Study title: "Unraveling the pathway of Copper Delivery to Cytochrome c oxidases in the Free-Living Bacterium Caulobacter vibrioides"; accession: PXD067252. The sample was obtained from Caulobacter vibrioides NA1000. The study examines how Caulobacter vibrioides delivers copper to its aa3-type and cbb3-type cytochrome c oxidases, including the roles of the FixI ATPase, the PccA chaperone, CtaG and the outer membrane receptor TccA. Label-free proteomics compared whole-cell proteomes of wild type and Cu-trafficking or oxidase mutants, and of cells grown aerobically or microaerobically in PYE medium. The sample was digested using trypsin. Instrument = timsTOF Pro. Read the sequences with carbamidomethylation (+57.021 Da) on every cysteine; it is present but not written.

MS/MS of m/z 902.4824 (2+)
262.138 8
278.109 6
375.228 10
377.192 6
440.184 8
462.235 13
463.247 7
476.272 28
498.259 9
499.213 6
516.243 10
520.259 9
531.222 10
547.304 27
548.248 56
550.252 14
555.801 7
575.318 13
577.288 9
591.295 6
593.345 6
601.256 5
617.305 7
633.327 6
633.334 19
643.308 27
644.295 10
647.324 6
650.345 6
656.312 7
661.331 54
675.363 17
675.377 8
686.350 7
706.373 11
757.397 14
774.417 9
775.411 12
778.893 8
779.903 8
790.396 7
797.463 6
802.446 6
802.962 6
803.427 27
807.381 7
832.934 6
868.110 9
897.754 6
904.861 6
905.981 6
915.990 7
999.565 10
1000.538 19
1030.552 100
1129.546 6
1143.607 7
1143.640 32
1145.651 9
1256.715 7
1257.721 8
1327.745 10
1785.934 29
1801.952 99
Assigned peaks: {"y2": 262.138, "y3": 375.228, "internal-YNAL": 462.235, "y4": 476.272, "b5-NH3": 531.222, "y5": 547.304, "b5": 548.248, "a6": 633.334, "b6-NH3": 644.295, "b6": 661.331, "y6": 675.363, "b7-NH3": 757.397, "b7": 774.417, "y7": 803.427, "y9": 1030.552, "y10": 1143.640, "y11": 1256.715, "y11 13C": 1257.721, "y12": 1327.745}
Putative peptide: AQYNALIQVQQATLDK (confidence 99%)
PTMs: none; Molecular formula: C79H130N22O26; Calculated monoisotopic mass: 1802.9527 Da; Mass error: -1.3 ppm; Matched intensity: 49%; Bond coverage: 10 of 15; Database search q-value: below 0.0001; Protein: Sensor protein DivL (divL, Q9RQQ9); Location: 398-413; Protein's organism: Caulobacter vibrioides; Precursor neutral mass: 1802.950 Da; Order taken from the database: A1-N4, Q8-V9, D15-K16